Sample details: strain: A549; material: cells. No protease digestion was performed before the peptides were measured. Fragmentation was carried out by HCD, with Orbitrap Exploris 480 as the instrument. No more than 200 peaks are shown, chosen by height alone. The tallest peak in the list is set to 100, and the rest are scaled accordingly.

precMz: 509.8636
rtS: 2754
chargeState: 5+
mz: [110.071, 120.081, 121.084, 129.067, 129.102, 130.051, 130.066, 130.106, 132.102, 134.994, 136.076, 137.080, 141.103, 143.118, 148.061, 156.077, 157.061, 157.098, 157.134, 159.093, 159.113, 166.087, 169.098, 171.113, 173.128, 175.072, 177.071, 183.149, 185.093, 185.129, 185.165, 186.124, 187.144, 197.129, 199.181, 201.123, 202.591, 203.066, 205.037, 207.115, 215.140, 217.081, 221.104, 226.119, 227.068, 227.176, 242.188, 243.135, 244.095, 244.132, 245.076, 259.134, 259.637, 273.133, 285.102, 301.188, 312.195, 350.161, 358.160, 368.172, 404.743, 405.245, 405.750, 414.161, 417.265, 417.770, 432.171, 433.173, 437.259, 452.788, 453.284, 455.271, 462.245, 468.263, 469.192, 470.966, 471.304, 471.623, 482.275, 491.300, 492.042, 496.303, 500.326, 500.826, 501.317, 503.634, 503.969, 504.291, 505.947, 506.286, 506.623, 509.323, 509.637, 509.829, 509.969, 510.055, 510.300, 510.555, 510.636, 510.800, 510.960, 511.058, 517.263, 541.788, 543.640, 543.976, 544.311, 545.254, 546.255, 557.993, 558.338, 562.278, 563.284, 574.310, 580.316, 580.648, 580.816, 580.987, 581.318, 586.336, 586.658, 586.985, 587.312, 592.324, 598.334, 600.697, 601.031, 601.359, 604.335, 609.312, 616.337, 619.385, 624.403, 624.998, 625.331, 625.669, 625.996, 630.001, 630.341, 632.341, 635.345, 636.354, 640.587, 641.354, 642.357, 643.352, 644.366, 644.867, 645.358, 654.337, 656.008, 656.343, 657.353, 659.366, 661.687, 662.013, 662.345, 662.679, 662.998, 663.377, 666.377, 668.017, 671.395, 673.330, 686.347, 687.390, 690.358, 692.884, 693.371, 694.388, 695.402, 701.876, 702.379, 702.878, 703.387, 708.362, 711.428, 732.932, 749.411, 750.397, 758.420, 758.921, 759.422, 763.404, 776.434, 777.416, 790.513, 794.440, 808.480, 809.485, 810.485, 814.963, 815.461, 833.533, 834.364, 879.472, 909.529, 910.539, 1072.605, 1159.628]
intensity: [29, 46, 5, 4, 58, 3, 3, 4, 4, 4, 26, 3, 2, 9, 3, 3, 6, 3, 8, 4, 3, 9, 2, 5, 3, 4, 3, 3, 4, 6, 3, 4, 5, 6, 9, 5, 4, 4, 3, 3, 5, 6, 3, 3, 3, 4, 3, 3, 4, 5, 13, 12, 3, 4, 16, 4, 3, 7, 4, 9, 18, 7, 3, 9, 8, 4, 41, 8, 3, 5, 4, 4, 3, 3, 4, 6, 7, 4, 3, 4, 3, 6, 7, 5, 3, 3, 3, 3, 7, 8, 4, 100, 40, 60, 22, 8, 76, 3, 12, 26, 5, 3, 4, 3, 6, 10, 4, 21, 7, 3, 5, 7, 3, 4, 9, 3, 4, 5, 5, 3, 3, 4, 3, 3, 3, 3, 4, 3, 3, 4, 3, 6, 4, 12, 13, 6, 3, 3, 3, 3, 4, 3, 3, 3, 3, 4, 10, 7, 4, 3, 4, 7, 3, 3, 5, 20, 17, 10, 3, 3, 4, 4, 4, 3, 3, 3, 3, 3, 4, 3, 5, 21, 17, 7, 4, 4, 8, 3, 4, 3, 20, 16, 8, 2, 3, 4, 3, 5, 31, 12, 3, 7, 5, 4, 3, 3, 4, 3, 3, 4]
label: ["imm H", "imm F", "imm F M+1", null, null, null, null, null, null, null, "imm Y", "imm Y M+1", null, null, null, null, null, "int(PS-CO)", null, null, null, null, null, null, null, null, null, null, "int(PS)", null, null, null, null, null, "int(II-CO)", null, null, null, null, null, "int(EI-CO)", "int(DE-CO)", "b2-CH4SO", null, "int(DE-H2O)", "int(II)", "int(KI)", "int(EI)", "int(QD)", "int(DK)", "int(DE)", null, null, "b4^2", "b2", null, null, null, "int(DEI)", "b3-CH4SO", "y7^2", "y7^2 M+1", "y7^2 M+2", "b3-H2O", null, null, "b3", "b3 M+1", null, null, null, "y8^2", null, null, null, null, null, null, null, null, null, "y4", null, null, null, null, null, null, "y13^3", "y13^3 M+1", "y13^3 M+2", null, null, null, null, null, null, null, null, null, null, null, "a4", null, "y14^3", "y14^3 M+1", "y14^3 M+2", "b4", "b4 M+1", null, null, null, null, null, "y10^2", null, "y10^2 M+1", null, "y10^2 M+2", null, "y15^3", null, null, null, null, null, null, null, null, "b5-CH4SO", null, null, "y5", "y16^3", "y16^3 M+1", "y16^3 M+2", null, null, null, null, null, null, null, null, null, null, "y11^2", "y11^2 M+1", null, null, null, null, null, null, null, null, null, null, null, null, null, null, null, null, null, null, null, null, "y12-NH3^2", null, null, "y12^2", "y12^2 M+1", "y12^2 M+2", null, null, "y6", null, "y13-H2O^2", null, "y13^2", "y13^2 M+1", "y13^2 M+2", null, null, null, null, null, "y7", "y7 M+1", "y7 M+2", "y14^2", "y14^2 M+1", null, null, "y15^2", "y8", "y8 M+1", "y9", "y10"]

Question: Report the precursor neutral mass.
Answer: With 1.00728 as the proton mass, (m/z − 1.00728) × 5 = 2544.282 Da.

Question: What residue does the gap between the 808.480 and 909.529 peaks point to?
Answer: The gap is 101.049, which matches threonine (T), residue mass 101.048.

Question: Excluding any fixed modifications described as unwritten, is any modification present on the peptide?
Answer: Yes. On the peptide: oxidation on M2.

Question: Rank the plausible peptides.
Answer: HM(ox)FLQDEIIDKSYTPSKIRHA - 98%

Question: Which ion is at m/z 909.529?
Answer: m/z 909.529 is assigned as y8, that is, the last 8 residues (TPSKIRHA), charge 1+.

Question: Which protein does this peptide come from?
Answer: Sorting nexin-3 (SNX3, O60493, Homo sapiens), residues 142 to 162.